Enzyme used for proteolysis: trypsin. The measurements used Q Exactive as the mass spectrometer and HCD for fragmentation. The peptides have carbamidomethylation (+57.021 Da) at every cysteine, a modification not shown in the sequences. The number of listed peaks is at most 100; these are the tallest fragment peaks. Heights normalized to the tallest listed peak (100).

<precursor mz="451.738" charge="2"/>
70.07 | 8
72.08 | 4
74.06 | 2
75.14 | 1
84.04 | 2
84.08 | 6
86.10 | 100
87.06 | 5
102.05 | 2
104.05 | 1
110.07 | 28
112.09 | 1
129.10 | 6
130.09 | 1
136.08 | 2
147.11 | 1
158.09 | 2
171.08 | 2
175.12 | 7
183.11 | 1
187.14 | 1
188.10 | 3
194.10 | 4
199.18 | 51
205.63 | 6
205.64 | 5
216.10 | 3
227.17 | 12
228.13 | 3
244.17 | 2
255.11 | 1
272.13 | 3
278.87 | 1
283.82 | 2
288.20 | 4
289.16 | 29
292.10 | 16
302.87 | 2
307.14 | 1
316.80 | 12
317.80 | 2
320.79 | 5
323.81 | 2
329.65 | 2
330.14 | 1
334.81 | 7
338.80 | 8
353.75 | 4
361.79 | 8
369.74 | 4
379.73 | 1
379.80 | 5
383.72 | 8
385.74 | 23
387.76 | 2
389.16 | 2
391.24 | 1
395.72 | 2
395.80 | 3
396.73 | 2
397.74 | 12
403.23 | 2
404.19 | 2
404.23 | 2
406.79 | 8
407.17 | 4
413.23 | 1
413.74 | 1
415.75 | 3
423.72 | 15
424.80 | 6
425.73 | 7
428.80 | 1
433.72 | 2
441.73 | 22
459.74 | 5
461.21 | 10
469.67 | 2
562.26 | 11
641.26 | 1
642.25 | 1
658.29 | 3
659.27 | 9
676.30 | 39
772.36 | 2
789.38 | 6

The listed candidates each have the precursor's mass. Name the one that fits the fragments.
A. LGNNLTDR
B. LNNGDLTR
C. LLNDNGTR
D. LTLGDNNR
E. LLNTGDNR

The answer is E. The counts of b and y ions that match are 2 for A, 3 for B, 5 for C, 3 for D and 8 for E.

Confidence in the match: firm
Interpreted peaks:
74.06: T immonium
86.10: L/I immonium
87.06: N immonium
112.09: R-NH3 immonium
158.09: y(1)-NH3
175.12: y(1)
188.10: int(NT-CO)
199.18: a(2)
216.10: int(NT)
227.17: b(2)
228.13: int(LN)
272.13: y(2)-NH3
289.16: y(2)
329.65: y(6)-H2O 2+
330.14: y(6)-NH3 2+
404.19: y(3)
461.21: y(4)
562.26: y(5)
658.29: y(6)-H2O
659.27: y(6)-NH3
676.30: y(6)
772.36: y(7)-NH3
789.38: y(7)